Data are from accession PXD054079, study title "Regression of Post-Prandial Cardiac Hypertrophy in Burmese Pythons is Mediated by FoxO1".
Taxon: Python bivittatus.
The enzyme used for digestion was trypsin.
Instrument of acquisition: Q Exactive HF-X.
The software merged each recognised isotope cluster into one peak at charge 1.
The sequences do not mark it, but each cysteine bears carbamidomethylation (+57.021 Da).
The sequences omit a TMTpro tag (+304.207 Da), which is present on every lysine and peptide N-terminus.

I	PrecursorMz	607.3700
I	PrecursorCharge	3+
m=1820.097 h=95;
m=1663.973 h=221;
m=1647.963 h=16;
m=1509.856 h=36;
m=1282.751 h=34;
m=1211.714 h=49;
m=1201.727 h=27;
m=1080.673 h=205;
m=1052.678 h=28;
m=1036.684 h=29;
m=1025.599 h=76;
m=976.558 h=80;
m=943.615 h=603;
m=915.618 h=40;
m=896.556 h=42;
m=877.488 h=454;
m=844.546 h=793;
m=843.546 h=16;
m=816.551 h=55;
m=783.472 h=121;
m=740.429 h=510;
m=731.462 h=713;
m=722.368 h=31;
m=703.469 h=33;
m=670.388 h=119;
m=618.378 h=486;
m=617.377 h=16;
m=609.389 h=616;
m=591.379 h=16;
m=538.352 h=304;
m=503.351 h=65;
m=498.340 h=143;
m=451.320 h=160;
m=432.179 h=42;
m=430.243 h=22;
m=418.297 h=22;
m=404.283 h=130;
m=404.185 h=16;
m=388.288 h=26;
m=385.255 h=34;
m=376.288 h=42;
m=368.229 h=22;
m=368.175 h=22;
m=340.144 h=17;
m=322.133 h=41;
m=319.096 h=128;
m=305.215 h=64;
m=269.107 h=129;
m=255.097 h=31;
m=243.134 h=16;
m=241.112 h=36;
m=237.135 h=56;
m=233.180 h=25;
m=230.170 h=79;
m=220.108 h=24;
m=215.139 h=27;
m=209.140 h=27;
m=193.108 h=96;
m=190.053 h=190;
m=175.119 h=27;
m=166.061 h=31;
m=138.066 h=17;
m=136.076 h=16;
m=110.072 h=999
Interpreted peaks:
y1: 451.32
y2: 538.35
y3: 609.39
y4: 740.43
y5: 877.49
y6: 976.56
b1: 404.28
b2: 503.35
b3: 618.38
b4: 731.46
b5: 844.55
b6: 943.62
b7: 1080.67
b8: 1211.71
b9: 1282.75
y3-18: 591.38
y5-18(2+): 430.24
a1: 376.29
a4: 703.47
a5: 816.55
a6: 915.62
a7: 1052.68
parent: 1820.10
internal VH-28: 209.14
internal VH: 237.14
internal HM-28: 241.11
internal HM: 269.11
internal HMA: 340.14
internal VHM: 368.18
imm. H: 110.07
intact tag: 305.22
Putative peptide: VVDLLVHMASK [0.99]
Molecular formula: C70[13C]14H144N16[15N]4O21S
Precursor mass error: -0.3 ppm
Explained intensity: 79%
Backbone bonds with an ion: 10 of 10
Source protein: Glyceraldehyde-3-phosphate dehydrogenase (GAPDH, A0A9F2QX93)
Residues whose order the peaks leave open: none